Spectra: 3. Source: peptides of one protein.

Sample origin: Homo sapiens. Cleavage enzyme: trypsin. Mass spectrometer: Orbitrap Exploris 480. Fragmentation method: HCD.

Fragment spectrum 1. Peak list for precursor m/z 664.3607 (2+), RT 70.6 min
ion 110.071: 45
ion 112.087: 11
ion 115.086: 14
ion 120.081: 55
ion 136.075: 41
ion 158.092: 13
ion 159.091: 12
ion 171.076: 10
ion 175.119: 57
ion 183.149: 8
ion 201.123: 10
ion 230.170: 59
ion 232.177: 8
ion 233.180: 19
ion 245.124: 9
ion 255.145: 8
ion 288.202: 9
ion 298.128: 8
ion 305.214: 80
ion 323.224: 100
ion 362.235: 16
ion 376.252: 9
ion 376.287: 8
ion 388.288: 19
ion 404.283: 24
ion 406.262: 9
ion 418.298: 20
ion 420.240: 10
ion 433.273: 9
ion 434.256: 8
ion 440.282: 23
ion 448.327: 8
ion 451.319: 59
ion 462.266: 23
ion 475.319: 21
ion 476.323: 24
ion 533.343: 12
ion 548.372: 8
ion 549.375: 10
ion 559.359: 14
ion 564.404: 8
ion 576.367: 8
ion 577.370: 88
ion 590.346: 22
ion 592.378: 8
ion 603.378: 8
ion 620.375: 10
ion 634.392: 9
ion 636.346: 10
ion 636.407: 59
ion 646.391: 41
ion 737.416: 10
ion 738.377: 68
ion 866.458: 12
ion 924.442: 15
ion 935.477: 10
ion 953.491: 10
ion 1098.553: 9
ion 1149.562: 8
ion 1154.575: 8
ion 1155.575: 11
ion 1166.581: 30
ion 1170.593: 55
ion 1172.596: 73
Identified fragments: 175.119 [y1 +R] | 462.266 [y4 +SLS] | 738.377 [y6 +FE] | 924.442 [y8 +AD] | 404.283 [b1 +[TMTpro]-V] | 475.319 [b2 +A] | 590.346 [b3 +D] | 737.416 [b4 +F] | 866.458 [b5 +E] | 953.491 [b6 +S] | 158.092 [y1-NH3] | 245.124 [y2-NH3] | 935.477 [b6-H2O] | 376.287 [a1] | 112.087 [imm(R-NH3)] | 120.081 [imm(F)] | 305.214 [tag ion]
Call: [TMTpro]-VADFESLSR, probability 99%

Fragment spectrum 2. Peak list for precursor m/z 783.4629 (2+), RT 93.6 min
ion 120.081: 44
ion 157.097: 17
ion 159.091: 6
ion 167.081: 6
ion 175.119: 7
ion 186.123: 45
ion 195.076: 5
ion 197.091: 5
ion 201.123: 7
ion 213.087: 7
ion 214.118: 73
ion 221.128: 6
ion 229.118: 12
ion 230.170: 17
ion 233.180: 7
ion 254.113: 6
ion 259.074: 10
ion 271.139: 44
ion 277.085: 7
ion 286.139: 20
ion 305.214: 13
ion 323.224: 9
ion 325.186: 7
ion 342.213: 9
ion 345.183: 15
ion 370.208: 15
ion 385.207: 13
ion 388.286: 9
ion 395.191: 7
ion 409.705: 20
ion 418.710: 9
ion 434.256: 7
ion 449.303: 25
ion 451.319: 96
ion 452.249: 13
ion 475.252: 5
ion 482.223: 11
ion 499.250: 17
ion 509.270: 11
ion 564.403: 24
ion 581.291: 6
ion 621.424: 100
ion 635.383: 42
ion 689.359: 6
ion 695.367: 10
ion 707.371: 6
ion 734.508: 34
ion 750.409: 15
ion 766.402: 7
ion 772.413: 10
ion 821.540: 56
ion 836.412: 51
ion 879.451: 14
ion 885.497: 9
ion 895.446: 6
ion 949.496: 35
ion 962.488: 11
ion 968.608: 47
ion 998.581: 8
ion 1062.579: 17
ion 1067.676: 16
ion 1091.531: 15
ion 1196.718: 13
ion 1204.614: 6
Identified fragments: 451.319 [y1 +K[TMTpro]] | 564.403 [y2 +I] | 621.424 [y3 +G] | 734.508 [y4 +L] | 821.540 [y5 +S] | 968.608 [y6 +F] | 1067.676 [y7 +V] | 1196.718 [y8 +E] | 214.118 [b2 +NV] | 271.139 [b3 +G] | 370.208 [b4 +V] | 499.250 [b5 +E] | 197.091 [b2-NH3] | 254.113 [b3-NH3] | 482.223 [b5-NH3] | 581.291 [b6-NH3] | 186.123 [a2] | 342.213 [a4] | 157.097 [int. VG] | 201.123 [int. SL] | 229.118 [int. VE] | 286.139 [int. GVE] | 385.207 [int. VGVE] | 475.252 [int. VEVF] | 120.081 [imm(F)] | 305.214 [tag ion]
Call: NVGVEVFSLGIK[TMTpro], probability 99%

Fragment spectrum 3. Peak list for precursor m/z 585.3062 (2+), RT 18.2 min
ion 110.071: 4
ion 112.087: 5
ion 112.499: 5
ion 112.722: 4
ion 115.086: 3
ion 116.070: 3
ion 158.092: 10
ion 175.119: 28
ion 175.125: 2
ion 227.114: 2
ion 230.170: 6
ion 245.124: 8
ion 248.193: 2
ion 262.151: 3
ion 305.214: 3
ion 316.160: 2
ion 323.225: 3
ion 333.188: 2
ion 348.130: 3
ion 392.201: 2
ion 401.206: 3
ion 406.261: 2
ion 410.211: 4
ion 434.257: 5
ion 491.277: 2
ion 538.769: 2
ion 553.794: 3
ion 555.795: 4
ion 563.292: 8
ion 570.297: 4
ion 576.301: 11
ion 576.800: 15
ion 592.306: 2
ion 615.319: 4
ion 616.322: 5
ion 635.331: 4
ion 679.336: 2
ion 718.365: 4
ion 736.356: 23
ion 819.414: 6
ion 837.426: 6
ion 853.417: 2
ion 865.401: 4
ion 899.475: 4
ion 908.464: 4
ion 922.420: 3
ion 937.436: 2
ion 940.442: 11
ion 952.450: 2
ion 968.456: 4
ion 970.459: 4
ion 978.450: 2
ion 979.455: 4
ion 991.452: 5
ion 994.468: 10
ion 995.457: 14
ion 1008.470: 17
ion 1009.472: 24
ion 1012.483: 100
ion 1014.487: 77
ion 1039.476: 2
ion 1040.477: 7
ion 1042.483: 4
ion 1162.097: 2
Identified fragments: 175.119 [y1 +R] | 262.151 [y2 +S] | 333.188 [y3 +A] | 592.306 [y6 +GTT] | 679.336 [y7 +S] | 736.356 [y8 +G] | 434.257 [b1 +[TMTpro]-Q[Deamidated]] | 491.277 [b2 +G] | 635.331 [b4 +SG] | 837.426 [b6 +TT] | 908.464 [b7 +A] | 158.092 [y1-NH3] | 245.124 [y2-NH3] | 316.160 [y3-NH3] | 718.365 [b5-H2O] | 819.414 [b6-H2O] | 406.261 [a1] | 576.301 [precursor-H2O^2] | 112.087 [imm(R-NH3)] | 305.214 [tag ion] | 576.800 [precursor-H2O^2 iso1]
Call: [TMTpro]-Q[Deamidated]GSGTTASR, probability 99%

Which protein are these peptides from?
Collagen alpha-1(XII) chain (COL12A1, Q99715).